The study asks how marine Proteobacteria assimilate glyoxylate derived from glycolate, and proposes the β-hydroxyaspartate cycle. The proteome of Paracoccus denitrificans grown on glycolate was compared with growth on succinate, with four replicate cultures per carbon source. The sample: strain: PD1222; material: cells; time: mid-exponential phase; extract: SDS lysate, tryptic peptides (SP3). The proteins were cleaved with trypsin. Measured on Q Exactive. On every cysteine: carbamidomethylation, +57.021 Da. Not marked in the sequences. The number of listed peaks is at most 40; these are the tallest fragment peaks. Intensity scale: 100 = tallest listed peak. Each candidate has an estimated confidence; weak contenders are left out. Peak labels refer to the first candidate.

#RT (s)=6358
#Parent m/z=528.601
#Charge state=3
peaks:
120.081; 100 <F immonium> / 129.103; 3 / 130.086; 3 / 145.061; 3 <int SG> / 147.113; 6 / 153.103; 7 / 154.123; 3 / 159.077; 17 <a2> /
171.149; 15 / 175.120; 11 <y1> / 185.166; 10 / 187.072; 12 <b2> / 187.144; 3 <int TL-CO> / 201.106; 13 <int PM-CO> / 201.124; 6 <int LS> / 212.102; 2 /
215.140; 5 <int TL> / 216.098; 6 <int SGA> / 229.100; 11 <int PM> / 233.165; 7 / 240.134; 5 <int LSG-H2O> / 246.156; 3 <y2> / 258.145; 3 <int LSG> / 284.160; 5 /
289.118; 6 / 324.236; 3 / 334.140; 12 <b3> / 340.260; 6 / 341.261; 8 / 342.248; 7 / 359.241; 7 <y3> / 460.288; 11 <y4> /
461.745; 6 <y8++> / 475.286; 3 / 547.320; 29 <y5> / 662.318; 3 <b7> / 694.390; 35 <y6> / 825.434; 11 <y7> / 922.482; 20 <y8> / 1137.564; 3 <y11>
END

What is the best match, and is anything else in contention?
DAFLSGAPMFSTLAR [confident, 99%]